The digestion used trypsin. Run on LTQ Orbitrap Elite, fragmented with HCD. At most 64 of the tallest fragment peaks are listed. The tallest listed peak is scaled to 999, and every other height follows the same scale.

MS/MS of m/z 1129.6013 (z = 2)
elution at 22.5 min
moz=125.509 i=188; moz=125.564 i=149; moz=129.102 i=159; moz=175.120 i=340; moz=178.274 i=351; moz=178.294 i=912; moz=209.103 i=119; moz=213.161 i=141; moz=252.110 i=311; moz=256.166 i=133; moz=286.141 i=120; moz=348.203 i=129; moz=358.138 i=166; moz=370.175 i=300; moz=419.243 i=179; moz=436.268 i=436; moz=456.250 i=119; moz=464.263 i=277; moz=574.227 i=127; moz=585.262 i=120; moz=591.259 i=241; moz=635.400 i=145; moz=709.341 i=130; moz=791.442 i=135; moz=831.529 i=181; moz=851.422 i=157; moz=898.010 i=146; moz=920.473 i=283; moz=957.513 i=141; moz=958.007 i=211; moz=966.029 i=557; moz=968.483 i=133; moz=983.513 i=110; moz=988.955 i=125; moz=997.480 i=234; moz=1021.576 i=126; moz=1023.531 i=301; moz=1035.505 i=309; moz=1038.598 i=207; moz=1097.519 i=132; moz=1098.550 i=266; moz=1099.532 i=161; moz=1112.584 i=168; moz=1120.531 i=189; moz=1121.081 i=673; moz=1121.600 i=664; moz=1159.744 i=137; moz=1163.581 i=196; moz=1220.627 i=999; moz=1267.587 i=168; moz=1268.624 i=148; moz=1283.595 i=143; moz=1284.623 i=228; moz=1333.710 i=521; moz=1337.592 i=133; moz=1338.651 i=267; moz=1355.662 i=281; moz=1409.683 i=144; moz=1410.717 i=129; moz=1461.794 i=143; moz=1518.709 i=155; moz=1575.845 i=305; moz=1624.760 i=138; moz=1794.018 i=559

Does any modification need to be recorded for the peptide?
No, none.

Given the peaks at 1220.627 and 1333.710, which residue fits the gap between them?
Taking the difference yields 113.083, in agreement with leucine or isoleucine (L/I), residue mass 113.084.

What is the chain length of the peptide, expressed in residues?
It contains 19 residues.

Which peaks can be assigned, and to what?
175.12 is y1+ +R | 419.24 is y3+ +MI | 791.44 is y6+ +MLQ | 920.47 is y7+ +E | 1035.51 is y8+ +D | 1163.58 is y9+ +K | 1220.63 is y10+ +G | 1333.71 is y11+ +I | 1461.79 is y12+ +K | 1575.85 is y13+ +N | 966.03 is y16++ +QNL | 1023.53 is y17++ +D | 213.16 is b2+ +LV | 456.25 is b4+ +DQ | 1038.60 is b9+ | 957.51 is y16-NH3++ | 1021.58 is b9-NH3+ | 1121.08 is prec-NH3++ | 358.14 is int. DQN | 958.01 is y16-NH3++ isotope

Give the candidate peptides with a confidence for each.
LVDQNLNKIGKDEMLQMIR
Match confidence: 0.99

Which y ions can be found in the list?
y1, y3, y6, y7, y8, y9, y10, y11, y12, y13, y16 and y17.

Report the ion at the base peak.
What appears at m/z 1220.627 is y10+, namely the last 10 residues (GKDEMLQMIR), charge 1+.